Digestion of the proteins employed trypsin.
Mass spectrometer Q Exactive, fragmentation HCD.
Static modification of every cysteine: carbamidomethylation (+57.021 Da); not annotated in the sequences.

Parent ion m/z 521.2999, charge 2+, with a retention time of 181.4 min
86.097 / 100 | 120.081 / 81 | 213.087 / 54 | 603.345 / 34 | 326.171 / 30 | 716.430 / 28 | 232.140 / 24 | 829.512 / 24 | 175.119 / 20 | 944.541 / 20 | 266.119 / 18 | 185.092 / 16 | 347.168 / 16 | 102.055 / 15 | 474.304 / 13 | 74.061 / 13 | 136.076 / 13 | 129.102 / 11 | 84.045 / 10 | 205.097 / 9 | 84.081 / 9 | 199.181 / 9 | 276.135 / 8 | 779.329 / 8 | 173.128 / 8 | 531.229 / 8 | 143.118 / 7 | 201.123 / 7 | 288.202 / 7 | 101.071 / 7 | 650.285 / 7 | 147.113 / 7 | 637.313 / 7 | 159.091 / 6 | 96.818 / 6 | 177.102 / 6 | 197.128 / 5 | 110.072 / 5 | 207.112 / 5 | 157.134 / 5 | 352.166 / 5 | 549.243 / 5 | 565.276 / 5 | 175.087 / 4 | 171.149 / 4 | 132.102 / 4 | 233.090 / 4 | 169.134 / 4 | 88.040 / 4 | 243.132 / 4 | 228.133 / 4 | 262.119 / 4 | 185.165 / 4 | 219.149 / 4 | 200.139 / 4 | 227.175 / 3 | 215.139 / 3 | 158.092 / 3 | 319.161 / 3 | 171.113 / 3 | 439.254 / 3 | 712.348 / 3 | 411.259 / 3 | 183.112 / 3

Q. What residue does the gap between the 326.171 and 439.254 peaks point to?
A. Gap of 113.083 observed, consistent with residue mass 113.084 for leucine or isoleucine (L/I).

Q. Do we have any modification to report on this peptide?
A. None.

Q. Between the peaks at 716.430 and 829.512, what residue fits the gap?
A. The distance between the peaks is 113.082, which fits the residue mass of leucine or isoleucine (L/I), 113.084.

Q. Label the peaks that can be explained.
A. 175.119 y1 +R | 288.202 y2 +L | 474.304 y4 +SV | 603.345 y5 +E | 716.430 y6 +L | 829.512 y7 +L | 944.541 y8 +D | 213.087 b2 +PD | 326.171 b3 +L | 439.254 b4 +L | 158.092 y1-NH3 | 637.313 b6-H2O | 185.092 a2 | 411.259 a4 | 199.181 int. LL-CO | 215.139 int. LE-CO | 227.175 int. LL | 243.132 int. LE | 84.045 imm E-H2O | 86.097 imm L/I | 88.040 imm D | 102.055 imm E

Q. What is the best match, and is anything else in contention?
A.
1) PDLLESVLR - secure, 99%

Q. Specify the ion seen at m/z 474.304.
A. m/z 474.304 is due to y4, that is, the last 4 residues (SVLR), charge 1+.

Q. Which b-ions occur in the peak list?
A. b2, b3 and b4.

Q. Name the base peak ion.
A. Ion imm L/I is the peak at m/z 86.097: the immonium ion of leucine or isoleucine.